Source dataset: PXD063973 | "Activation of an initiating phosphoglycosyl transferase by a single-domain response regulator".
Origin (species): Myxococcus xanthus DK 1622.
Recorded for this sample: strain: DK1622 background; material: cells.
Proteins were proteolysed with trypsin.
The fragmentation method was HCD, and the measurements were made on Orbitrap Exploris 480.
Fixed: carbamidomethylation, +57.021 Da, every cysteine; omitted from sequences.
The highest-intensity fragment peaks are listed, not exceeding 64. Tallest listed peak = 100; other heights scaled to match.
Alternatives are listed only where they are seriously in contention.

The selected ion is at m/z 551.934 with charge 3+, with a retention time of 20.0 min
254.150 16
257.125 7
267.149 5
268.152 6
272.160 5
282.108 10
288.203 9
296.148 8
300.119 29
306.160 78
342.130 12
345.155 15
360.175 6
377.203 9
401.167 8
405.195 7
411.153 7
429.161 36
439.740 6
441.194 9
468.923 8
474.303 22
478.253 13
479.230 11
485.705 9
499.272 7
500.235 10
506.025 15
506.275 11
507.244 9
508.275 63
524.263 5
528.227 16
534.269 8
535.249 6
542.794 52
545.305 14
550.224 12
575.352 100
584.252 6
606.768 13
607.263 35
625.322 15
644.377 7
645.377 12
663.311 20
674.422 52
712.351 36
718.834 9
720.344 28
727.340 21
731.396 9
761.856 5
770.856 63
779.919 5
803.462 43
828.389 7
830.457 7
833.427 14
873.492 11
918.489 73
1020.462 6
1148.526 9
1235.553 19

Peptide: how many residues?
13 amino acid residues.

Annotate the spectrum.
306.160,y2
584.252,y4
485.705,y7 2+
550.224,y8 2+
606.768,y9 2+
663.311,y10 2+
727.340,y11 2+
770.856,y12 2+
761.856,y12-H2O 2+

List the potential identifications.
  ISQLLEDRDYDMR - 99%
Probably co-isolated: SPDEVTSVLR, 2+, precursor 551.79. Ions: y2 288.203, b3 300.119, b4 429.161, y4 474.303, b5 528.227, y5 575.352, y6 674.422, y7 803.462, y8 918.489